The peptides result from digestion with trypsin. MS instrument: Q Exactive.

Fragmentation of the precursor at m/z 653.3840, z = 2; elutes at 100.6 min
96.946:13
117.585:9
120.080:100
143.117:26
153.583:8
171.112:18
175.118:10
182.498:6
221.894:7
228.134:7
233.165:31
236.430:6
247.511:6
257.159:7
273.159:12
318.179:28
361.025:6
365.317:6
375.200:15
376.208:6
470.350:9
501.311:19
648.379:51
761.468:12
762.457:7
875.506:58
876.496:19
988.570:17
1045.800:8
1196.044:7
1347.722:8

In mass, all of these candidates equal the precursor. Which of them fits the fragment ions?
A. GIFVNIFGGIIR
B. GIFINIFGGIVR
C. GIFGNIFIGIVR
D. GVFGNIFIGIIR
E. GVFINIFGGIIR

B, i.e. GIFINIFGGIVR. Count the b and y ions that match: 3 for A, 7 for B, 4 for C, 1 for D and 1 for E.

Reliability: confident
Annotation: 120.080: F immonium, 875.506: y8, 648.379: y6, 318.179: b3, 143.117: a2, 501.311: y5, 171.112: b2, 375.200: FIN internal, 761.468: y7, 175.118: y1, 257.159: y2-NH3, 228.134: IN internal